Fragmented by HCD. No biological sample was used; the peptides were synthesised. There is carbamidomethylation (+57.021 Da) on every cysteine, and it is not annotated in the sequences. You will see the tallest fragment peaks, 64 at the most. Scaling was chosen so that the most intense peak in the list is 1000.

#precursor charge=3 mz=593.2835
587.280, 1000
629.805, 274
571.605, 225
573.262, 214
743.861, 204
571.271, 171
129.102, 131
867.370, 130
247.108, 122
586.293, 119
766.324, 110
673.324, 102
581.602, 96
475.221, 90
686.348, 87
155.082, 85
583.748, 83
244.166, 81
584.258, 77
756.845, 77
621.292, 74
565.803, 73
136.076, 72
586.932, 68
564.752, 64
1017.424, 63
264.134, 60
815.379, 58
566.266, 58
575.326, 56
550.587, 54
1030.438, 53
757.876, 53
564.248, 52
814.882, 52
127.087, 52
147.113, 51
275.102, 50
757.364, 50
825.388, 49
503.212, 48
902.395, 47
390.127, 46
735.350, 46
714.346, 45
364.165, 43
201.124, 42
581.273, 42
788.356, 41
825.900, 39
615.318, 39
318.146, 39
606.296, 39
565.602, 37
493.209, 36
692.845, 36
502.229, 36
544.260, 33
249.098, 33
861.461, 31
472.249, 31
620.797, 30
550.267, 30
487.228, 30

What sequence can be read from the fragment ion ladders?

Since the precursor at m/z 593.2835 has charge 3+, its neutral mass is 1776.829 Da.

The y ladder begins at 19.018 (water plus a proton) and is read from the C-terminus:
y1 147.113: +128.095 = K
y2 244.166: +97.053 = P
y4 472.249: +228.083 = a gap that could be M + P, or N + N
y5 586.293: +114.044 = N
y6 673.324: +87.031 = S
y7 788.356: +115.032 = D
y8 902.395: +114.039 = N
y9 1017.424: +115.029 = D
MH+ - last y ion: 760.41 = a gap, not read here

Result: {760.41}DNDSN{228.083}PK, incomplete where a mass is shown.

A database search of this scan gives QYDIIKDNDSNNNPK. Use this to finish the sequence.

760.41 Da is QYDIIK, whose residues add up to 760.412.
228.083 Da is NN, whose residues add up to 228.086.
Its calculated mass is 1776.828 Da, and the precursor gives 1776.829.

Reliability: almost certain
Peak assignments: parent-H2O^3 at 587.280 | y_11^2 at 629.805 | y_10^2 at 573.262 | y_13^2 at 743.861 | y_1-H2O at 129.102 | y_5 at 586.293 | y_6 at 673.324 | y_12^2 at 686.348 | y_2 at 244.166 | y_11-NH3^2 at 621.292 | Imm-Y at 136.076 | y_10-NH3^2 at 564.752 | y_9 at 1017.424 | a_2 at 264.134 | y_1 at 147.113 | b_2-NH3 at 275.102 | y_14^2 at 825.388 | b_4-NH3 at 503.212 | y_8 at 902.395 | b_3-NH3 at 390.127 | y_13-NH3^2 at 735.350 | y_7 at 788.356 | b_5-H2O at 615.318 | b_4-H2O at 502.229 | b_9-H2O^2 at 544.260 | y_4 at 472.249 | y_11-H2O^2 at 620.797 | b_8-NH3^2 at 487.228